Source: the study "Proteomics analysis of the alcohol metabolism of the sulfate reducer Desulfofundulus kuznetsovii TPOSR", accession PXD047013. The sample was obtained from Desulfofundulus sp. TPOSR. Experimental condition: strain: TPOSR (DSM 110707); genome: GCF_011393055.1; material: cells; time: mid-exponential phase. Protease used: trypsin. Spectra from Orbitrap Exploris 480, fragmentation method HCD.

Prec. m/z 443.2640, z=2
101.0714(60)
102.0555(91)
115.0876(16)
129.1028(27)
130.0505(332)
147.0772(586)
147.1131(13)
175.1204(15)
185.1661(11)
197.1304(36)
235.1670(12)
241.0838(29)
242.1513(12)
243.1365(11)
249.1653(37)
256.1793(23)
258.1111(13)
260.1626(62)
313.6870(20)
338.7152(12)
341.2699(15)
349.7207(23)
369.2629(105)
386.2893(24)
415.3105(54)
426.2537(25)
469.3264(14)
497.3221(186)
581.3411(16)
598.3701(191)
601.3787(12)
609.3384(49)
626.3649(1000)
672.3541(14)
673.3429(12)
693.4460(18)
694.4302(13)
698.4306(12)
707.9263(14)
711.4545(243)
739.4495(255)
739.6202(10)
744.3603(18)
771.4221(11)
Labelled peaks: 147.08 = y1; 260.16 = y2; 256.18 = b2; 369.26 = b3; 497.32 = b4; 249.17 = b4 2+; 626.36 = b5; 313.69 = b5 2+; 739.45 = b6; 130.05 = y1-NH3; 242.15 = y2-H2O; 243.14 = y2-NH3; 609.34 = b5-NH3; 341.27 = a3; 469.33 = a4; 598.37 = a5; 711.45 = a6; 258.11 = internal-QE; 101.07 = Q immonium; 102.06 = E immonium
Candidate peptides:
- RVLQEIQ [highly likely]
PTMs: none; Chemical formula: C38H68N12O12; Monoisotopic mass: 884.5080 Da; Bonds covered: 5 of 6; Source protein: Ketol-acid reductoisomerase (NADP(+)) (ilvC, A0A1M6E5V0); Residues: 277-283